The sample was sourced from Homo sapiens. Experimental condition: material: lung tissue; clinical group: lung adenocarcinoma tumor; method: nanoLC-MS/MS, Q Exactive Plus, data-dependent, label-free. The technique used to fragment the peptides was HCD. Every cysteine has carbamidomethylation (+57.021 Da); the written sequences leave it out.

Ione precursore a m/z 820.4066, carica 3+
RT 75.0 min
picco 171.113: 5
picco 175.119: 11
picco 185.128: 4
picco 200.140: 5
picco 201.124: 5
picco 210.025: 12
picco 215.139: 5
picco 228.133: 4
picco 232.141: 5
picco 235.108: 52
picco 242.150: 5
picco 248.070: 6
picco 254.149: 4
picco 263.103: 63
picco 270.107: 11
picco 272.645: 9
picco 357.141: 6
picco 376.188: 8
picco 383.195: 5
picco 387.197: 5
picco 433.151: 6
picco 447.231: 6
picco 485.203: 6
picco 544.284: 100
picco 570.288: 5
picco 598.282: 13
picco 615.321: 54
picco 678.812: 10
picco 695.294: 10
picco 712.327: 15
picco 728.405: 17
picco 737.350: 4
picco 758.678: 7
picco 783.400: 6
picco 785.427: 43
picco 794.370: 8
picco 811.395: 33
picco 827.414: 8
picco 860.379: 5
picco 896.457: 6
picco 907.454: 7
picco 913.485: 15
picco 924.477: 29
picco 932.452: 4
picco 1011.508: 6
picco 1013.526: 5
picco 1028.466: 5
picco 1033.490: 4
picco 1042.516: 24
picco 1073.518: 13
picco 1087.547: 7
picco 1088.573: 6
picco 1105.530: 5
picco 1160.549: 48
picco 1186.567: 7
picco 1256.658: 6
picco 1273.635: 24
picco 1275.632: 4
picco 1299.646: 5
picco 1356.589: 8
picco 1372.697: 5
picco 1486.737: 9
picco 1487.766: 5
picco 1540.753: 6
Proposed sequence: DFIPGSDQLNVISCQGLAPSQGR [near certain]
Modified residues: only the fixed ones
Error: +2.8 ppm
Bond coverage: 16 of 22
Organism: Homo sapiens
Neutral mass: 2458.198 Da
Stretches of unproven order: D1-F2, P4-Q8, S20-Q21
Peaks accounted for: 171.113 internal-GL, 175.119 y1, 185.128 internal-LA, 200.140 internal-LN-28, 201.124 internal-IS, 228.133 internal-LN, 232.141 y2, 235.108 a2, 242.150 internal-QL, 248.070 internal-SC, 263.103 b2, 272.645 y5^2+, 357.141 internal-PGSD, 376.188 b3, 433.151 internal-SCQG, 447.231 y4, 485.203 internal-PGSDQ, 544.284 y5, 598.282 internal-PGSDQL, 615.321 y6, 728.405 y7, 785.427 y8, 860.379 b8, 896.457 y9-17, 913.485 y9, 1042.516 y20^2+, 1073.518 y10, 1160.549 y11, 1186.567 b11, 1273.635 y12, 1372.697 y13, 1486.737 y14